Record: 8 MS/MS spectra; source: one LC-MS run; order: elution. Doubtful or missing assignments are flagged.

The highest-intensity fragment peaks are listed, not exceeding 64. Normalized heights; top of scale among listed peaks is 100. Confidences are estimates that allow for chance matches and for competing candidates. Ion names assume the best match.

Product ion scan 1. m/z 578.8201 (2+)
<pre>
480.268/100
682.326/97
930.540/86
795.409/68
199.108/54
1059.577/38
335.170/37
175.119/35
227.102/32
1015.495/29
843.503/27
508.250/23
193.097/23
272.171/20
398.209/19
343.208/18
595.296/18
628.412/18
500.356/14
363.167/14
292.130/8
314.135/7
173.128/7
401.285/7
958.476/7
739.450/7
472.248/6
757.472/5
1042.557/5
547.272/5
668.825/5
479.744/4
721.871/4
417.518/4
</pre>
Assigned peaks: y1 (175.119) | a2 (199.108) | b2 (227.102) | b3 (314.135) | y3 (401.285) | y4 (500.356) | y5 (628.412) | y6-NH3 (739.450) | y7 (843.503) | y8 (930.540) | y9-NH3 (1042.557) | y9 (1059.577)
Sequence: PESSQQVILR
Match confidence: firm

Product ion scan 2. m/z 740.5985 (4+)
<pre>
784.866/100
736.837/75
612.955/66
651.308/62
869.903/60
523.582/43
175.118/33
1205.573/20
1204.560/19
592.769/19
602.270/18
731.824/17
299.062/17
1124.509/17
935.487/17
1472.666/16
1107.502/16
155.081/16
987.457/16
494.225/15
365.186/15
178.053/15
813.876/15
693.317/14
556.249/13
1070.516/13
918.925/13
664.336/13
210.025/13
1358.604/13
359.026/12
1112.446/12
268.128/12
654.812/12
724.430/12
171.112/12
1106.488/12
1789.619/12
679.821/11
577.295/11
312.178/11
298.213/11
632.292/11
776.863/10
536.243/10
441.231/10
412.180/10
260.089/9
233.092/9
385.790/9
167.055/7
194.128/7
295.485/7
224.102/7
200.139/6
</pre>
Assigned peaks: internal-GP (155.081) | b2 (171.112) | y1 (175.118) | internal-SGD (260.089) | internal-GPP(+15.99) (268.128) | y2 (312.178) | b5-H2O (412.180) | y16^3+ (523.582) | y4 (577.295) | y13^2+ (651.308) | y5 (664.336) | y14^2+ (679.821) | y16^2+ (784.866) | y18^2+ (869.903) | y11 (1107.502) | b13 (1124.509) | y12 (1204.560) | y12 13C (1205.573)
Sequence: GLSGDLGPEGPSGPP(+15.99)GPP(+15.99)GPPGSGGGQSHQHR
Match confidence: speculative

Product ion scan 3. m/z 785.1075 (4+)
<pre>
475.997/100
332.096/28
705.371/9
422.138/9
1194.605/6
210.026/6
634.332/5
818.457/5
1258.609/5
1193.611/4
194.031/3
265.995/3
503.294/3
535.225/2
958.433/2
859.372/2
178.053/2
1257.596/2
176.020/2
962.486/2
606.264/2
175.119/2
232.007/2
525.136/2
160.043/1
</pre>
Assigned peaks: no assignments
Sequence: unassigned

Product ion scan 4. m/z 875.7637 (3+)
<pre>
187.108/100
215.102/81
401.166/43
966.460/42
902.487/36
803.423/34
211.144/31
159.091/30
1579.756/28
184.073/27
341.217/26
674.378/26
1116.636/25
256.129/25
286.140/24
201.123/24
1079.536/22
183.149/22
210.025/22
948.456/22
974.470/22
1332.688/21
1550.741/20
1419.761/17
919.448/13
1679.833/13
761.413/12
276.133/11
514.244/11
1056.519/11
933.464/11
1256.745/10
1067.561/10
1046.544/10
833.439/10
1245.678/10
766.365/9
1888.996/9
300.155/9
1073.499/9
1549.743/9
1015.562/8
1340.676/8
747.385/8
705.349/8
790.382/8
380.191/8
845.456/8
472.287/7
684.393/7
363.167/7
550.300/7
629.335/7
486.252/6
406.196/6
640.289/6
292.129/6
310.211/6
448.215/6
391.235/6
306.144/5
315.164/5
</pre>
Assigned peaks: a2 (187.108) | b2 (215.102) | internal-FQ (276.133) | b3 (286.140) | internal-ADL (300.155) | internal-EK(+57.02) (315.164) | internal-FQS (363.167) | b4 (401.166) | a5 (486.252) | b5 (514.244) | y9-NH3^2+ (550.300) | y5 (674.378) | y13^2+ (790.382) | y6 (803.423) | y7 (902.487) | y17-NH3^2+ (974.470) | y8 (1015.562) | y18^2+ (1056.519) | y9 (1116.636) | y10 (1245.678) | y11 (1332.688) | y13 (1579.756)
Sequence: DVADLFQSAVC(+57.02)SSETLVEK(+57.02)NDLK
Match confidence: tentative
Alternative assignments: DVADLFQSAVC(+57.02)SSETLVEKNDLK(+57.02) - speculative
The site of the modification is ambiguous.

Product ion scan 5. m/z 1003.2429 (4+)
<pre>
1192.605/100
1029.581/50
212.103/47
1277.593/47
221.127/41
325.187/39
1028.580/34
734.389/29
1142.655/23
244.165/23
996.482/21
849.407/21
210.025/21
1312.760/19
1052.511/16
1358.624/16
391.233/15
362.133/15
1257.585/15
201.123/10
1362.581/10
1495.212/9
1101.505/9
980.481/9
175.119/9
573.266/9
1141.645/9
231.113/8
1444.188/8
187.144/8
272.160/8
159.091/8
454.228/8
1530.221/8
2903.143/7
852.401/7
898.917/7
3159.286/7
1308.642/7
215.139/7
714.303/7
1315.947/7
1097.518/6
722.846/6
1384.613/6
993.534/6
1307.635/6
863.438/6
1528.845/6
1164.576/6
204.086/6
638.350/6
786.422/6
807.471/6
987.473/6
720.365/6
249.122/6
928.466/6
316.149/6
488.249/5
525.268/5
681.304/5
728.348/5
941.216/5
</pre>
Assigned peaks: y1 (175.119) | a2 (221.127) | b2-H2O (231.113) | b2 (249.122) | internal-TGL (272.160) | internal-PNL (325.187) | internal-PNLY (488.249) | y12^2+ (722.846) | y6 (734.389) | y7 (849.407) | y8 (996.482) | b22-H2O^2+ (1164.576) | y10 (1192.605) | y11 (1307.635) | y11 13C (1308.642) | y24^2+ (1358.624)
Sequence: TFPNLYTLATGLYPESHGIVGNSMHDPVFDANFNLR selected as M+2
Match confidence: fair
Alternative assignments: TFPNLYTLATGLYPESHGIVGN(+0.98)SMHDPVFDANFNLR selected as M+1 - speculative
Deamidation and a 13C precursor both add about 1 Da.

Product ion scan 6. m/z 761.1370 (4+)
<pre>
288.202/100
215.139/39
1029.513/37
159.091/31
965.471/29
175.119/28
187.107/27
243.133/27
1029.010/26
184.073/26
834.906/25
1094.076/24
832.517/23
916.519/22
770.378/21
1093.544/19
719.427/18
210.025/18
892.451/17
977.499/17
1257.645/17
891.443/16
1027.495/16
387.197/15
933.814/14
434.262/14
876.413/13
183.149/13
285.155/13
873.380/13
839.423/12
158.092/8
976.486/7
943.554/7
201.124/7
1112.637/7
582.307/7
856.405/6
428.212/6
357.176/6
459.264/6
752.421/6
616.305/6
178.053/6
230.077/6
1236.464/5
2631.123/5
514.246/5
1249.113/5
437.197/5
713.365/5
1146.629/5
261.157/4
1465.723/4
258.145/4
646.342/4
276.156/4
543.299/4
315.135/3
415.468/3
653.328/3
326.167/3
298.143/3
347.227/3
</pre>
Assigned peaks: y1-NH3 (158.092) | y1 (175.119) | a2 (215.139) | b2 (243.133) | internal-AVS (258.145) | internal-NAV (285.155) | y2 (288.202) | b3 (357.176) | b4 (428.212) | y9^2+ (582.307) | y11^2+ (713.365) | y12^2+ (770.378) | y13^2+ (834.906) | b8-NH3 (839.423) | y14^2+ (891.443) | y24^3+ (976.486) | y16^2+ (1029.010) | y16^2+ 13C (1029.513) | y20-NH3^2+ (1249.113) | y20^2+ (1257.645)
Sequence: LENAVSELKQFIENFDRTQFVEDLR selected as M+1
Match confidence: tentative
Alternative assignments: LENAVSELKQ(+0.98)FIENFDRTQFVEDLR - speculative
Deamidation and a 13C precursor both add about 1 Da.

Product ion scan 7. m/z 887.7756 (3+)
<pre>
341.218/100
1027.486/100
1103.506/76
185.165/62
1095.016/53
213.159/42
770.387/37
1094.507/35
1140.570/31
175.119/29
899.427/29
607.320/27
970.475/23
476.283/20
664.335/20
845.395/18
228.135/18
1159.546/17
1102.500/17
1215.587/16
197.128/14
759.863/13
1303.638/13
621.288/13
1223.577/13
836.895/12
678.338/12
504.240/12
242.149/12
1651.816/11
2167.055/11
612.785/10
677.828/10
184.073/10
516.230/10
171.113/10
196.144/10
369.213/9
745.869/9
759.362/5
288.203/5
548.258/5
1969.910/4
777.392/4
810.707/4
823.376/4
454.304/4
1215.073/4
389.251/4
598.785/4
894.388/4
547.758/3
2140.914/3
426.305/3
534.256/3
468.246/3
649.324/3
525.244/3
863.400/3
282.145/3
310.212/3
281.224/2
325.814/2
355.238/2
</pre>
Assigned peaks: no assignments
Sequence: unknown

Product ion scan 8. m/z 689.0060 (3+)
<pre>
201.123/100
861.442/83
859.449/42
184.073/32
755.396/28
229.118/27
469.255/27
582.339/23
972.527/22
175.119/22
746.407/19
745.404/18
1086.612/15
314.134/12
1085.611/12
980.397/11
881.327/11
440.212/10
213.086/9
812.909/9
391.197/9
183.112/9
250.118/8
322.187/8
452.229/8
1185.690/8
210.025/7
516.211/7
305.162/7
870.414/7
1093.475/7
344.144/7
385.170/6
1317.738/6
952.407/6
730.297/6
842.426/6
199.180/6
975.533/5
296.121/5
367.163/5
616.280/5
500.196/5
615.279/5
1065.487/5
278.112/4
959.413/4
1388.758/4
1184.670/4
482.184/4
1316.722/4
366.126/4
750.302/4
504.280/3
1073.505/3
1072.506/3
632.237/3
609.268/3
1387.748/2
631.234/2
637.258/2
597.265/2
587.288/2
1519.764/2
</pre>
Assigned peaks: y1 (175.119) | a2 (201.123) | internal-DP (213.086) | b2 (229.118) | internal-NY-CO (250.118) | internal-NY (278.112) | y2-NH3 (305.162) | y2 (322.187) | b3 (344.144) | internal-INY (391.197) | y3-NH3 (452.229) | y3 (469.255) | internal-LINY (504.280) | y4 (582.339) | internal-PD(+21.98)TAMV (637.258) | y5 (745.404) | y13^2+ (812.909) | y6 (859.449) | y14^2+ (861.442) | b8 (881.327) | a9 (952.407) | y7 (972.527) | b9 (980.397) | a10 (1065.487) | y8 (1085.611) | y8 13C (1086.612) | b10 (1093.475) | y9 (1184.670)
Sequence: DLDPDTAMVLINYIFFR, carrying a sodium ion in place of a proton (+21.982 Da) at an undetermined site
Match confidence: good

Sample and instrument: The specimen is from Salmo salar. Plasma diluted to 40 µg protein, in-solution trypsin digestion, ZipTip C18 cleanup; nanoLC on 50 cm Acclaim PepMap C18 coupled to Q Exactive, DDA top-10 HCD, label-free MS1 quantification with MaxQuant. Proteolysis was carried out with trypsin. Which instrument? Q Exactive.